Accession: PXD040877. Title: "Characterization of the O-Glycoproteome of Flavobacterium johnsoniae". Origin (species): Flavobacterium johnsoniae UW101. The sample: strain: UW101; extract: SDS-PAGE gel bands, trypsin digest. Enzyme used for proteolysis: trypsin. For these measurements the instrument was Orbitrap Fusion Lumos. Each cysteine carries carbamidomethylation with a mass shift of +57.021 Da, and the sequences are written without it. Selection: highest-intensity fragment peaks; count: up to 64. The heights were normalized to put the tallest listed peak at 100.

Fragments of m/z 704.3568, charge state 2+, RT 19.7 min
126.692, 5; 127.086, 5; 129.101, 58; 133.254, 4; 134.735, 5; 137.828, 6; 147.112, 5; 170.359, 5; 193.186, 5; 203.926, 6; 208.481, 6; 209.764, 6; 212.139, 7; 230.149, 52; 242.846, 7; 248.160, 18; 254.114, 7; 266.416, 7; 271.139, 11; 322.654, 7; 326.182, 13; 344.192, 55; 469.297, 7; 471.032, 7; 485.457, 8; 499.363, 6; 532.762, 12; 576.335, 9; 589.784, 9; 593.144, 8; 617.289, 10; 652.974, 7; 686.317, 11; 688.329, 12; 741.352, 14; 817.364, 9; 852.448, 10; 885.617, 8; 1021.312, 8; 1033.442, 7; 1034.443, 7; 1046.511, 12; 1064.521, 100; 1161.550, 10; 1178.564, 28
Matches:
#1 TKNPDFEKAETK, probability 0.99
PTMs: none
Chemical formula: C61H98N16O22
Matched intensity: 70%
Bonds covered: 6 of 11
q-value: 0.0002
Source protein: SprE (sprE, A1E5T9)
Location: 86-97
Peak labels: 129.101: y1-H2O | 147.112: y1 | 212.139: b2-H2O | 230.149: b2 | 248.160: y2 | 326.182: b3-H2O | 344.192: b3 | 532.762: y9++ | 576.335: y5 | 589.784: y10++ | 617.289: internal PDFEK | 686.317: b6-NH3 | 688.329: internal PDFEKA | 852.448: y7 | 1046.511: y9-H2O | 1064.521: y9 | 1161.550: y10-NH3 | 1178.564: y10